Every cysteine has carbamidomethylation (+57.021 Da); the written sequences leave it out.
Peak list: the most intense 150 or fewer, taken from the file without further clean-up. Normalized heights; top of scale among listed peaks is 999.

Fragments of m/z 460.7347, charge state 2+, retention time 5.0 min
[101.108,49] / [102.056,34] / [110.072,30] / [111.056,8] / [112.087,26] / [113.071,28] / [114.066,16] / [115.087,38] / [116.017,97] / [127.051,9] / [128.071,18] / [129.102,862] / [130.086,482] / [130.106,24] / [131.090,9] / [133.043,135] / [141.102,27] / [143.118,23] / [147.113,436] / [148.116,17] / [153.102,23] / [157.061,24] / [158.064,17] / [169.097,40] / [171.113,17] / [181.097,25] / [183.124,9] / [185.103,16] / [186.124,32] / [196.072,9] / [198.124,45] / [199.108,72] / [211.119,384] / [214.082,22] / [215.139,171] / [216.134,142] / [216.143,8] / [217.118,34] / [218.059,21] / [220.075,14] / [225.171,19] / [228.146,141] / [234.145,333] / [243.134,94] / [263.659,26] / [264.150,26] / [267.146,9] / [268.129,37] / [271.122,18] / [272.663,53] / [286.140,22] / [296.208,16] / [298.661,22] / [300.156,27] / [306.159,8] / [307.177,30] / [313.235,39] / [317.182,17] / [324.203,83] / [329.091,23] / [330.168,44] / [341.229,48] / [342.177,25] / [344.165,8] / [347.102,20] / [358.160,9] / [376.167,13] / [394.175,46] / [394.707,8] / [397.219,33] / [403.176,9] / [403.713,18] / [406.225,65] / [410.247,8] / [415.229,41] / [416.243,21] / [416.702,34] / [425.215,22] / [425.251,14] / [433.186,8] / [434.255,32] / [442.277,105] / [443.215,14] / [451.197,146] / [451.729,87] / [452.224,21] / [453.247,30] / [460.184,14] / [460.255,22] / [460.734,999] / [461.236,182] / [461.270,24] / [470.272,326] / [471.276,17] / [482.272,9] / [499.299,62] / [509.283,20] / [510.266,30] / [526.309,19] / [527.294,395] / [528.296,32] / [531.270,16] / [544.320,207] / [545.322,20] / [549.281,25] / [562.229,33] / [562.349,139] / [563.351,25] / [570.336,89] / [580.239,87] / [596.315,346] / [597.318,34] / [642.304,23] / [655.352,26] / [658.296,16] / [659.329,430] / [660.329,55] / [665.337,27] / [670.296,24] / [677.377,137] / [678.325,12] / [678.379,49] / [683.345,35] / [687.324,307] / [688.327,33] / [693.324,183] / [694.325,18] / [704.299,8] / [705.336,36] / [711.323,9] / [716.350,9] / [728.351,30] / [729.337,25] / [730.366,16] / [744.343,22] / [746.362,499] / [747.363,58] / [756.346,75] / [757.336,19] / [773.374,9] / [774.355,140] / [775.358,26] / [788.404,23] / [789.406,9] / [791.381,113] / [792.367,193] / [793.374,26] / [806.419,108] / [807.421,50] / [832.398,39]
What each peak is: precursor++ at 460.734 | y1-H2O at 129.102 | a7 at 746.362 | y1-NH3 at 130.086 | y1 at 147.113 | a6 at 659.329 | b5 at 527.294 | b2-NH3 at 211.119 | y2 at 234.145 | b4 at 470.272 | b6 at 687.324 | y6 at 693.324 | precursor++ iso1 at 461.236 | internal LE-CO at 215.139 | y4 at 451.197 | y2-H2O at 216.134 | b2 at 228.146 | b7 at 774.355 | immonium C(cam) at 133.043 | a4 at 442.277 | internal LE at 243.134 | y5 at 580.239 | precursor-H2O++ at 451.729 | b3-NH3 at 324.203 | b7-H2O at 756.346 | a5 at 499.299 | a7 iso1 at 747.363 | a6 iso1 at 660.329 | immonium K at 101.108 | b3 at 341.229 | y3 at 394.175 | a3 at 313.235 | y7-NH3 at 832.398 | y2-NH3 at 217.118 | immonium E at 102.056 | y7-NH3++ at 416.702 | y5-H2O at 562.229 | b6 iso1 at 688.327 | b5 iso1 at 528.296 | b4-NH3 at 453.247 | b5-NH3 at 510.266 | internal LEG at 300.156 | immonium R-NH3 at 112.087 | b7 iso1 at 775.358 | b5++ at 264.150 | b6-NH3 at 670.296 | y1-H2O iso1 at 130.106 | internal EGC-H2O at 329.091 | y7++ at 425.215 | precursor-NH3++ at 452.224 | internal GC at 218.059 | internal EGC at 347.102 | b5-H2O at 509.283 | b7-NH3 at 757.336 | y6 iso1 at 694.325 | b4 iso1 at 471.276 | y1 iso1 at 148.116 | internal LEGC at 460.184 | y3-H2O at 376.167 | y1-NH3 iso1 at 131.090 | b6++ at 344.165 | internal LE-CO iso1 at 216.143 | y4-H2O at 433.186
Interpretation: ARLEGCSK, 99%
Modified residues: only the fixed ones
Elemental formula: C36H65N13O13S
Calculated monoisotopic mass: 919.4546 Da
Error: +0.3 ppm
Backbone bonds with an ion: 7 of 7
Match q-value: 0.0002
Residues whose order the peaks leave open: none

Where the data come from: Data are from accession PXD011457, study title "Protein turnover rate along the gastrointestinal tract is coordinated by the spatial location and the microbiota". The sample was prepared from Mus musculus. Experimental condition: fraction: SAX fraction pH 11. Proteolytic enzyme: trypsin. Fragmentation = HCD.